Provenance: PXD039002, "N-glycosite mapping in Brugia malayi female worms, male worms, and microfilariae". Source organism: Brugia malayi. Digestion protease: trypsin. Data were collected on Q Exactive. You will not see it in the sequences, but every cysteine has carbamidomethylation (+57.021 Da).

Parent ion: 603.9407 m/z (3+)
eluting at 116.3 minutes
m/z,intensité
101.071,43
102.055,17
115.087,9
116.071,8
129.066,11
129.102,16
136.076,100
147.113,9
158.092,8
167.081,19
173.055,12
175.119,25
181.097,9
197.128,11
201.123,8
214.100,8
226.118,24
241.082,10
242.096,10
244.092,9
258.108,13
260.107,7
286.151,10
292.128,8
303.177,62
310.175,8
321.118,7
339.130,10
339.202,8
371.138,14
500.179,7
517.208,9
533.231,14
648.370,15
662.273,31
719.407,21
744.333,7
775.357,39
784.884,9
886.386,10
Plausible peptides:
#1 QMQELNYQLEDDQR	firm, 99%
Modified residues: none; Mass error: +0.2 ppm; Bond coverage: 8 of 13; Observed mass: 1808.800 Da; Order not shown by the fragments: Q1-M2, Q3-E4, L5-N6, Y7-Q8
Annotated peaks:
101.07 → a1
102.06 → immonium E
136.08 → immonium Y
158.09 → y1-NH3
175.12 → y1
242.10 → b2-H2O
244.09 → internal-DQ
258.11 → internal-QE
260.11 → b2
286.15 → y2-NH3
292.13 → internal-YQ
303.18 → y2
371.14 → b3-NH3
500.18 → b4-NH3
517.21 → b4
533.23 → y4
662.27 → y5
744.33 → b6
775.36 → y6
886.39 → y7-NH3